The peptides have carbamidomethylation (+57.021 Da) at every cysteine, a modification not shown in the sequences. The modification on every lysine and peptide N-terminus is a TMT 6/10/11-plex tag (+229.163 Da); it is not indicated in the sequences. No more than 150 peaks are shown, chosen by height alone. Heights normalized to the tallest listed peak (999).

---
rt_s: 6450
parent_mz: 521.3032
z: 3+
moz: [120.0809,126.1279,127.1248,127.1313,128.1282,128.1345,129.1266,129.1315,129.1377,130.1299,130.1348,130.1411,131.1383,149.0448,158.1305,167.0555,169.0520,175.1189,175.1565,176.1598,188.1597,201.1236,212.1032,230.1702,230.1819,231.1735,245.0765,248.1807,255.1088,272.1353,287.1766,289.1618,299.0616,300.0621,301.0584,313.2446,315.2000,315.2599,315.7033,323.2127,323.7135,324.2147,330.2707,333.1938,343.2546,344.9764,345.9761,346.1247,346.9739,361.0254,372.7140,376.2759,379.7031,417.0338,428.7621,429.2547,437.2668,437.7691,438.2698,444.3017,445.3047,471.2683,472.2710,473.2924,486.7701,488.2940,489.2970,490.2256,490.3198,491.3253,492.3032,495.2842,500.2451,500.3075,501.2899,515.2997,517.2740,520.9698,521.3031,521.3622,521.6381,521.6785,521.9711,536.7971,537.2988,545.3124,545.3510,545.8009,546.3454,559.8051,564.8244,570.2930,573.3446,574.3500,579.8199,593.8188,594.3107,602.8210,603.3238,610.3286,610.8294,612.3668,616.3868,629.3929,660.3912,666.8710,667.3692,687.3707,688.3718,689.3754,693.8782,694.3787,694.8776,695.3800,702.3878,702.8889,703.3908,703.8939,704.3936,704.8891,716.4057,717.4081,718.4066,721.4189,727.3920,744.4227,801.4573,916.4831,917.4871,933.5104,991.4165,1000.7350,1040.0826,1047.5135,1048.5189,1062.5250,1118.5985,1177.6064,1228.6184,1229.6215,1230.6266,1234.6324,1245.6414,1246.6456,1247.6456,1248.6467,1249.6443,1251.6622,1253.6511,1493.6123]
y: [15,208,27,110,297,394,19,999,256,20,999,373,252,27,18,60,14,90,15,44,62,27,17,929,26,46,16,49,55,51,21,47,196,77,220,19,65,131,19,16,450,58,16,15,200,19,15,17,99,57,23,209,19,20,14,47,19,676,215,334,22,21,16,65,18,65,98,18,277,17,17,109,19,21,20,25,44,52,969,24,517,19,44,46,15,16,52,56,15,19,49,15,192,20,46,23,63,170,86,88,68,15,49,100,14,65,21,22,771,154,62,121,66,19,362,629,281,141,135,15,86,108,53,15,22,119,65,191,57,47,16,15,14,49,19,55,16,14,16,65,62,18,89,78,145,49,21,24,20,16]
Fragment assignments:
376.2759 → y1+
490.3198 → y2+
323.7135 → y3++
437.7691 → y5++
495.2842 → y6++
1118.5985 → y7+
559.8051 → y7++
444.3017 → b2+
573.3446 → b3+
688.3718 → b4+
801.4573 → b5+
916.4831 → b6+
536.7971 → b7++
593.8188 → b8++
473.2924 → y2-NH3+
629.3929 → y3-NH3+
315.2000 → y3-NH3++
744.4227 → y4-NH3+
372.7140 → y4-NH3++
428.7621 → y5-H2O++
429.2547 → y5-NH3++
486.7701 → y6-NH3++
545.3510 → a3+
515.2997 → parent-H2O+++
521.3031 → parent+++
245.0765 → internal ED
272.1353 → internal DR
500.2451 → internal DLDR
230.1702 → tag ion
126.1279 → tag reporter
127.1248 → tag reporter
127.1313 → tag reporter
128.1282 → tag reporter
128.1345 → tag reporter
129.1266 → tag reporter
129.1315 → tag reporter
129.1377 → tag reporter
130.1299 → tag reporter
130.1348 → tag reporter
130.1411 → tag reporter
131.1383 → tag reporter
231.1735 → tag ion isotope
315.7033 → y3-NH3++ isotope
324.2147 → y3++ isotope
438.2698 → y5++ isotope
445.3047 → b2+ isotope
491.3253 → y2+ isotope
521.6381 → parent+++ isotope
521.9711 → parent+++ 2nd isotope
537.2988 → b7++ isotope
574.3500 → b3+ isotope
689.3754 → b4+ isotope
917.4871 → b6+ isotope
Top hit: TLEDLDRNK, 0.80 or LTEDLDRNK, 0.15

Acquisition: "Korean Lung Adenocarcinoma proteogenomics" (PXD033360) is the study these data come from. Organism of origin: Homo sapiens. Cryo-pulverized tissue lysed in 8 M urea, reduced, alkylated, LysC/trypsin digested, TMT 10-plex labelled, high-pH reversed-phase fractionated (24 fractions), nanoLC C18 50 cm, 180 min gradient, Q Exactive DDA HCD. Conditions of this sample: material: lung tissue; clinical group: never-smoker lung adenocarcinoma without EGFR or ALK alteration; extract: tryptic peptides, high-pH reversed-phase fraction, global proteome; fraction: 9. The digesting enzyme was trypsin. MS instrument: Q Exactive | fragmentation: HCD.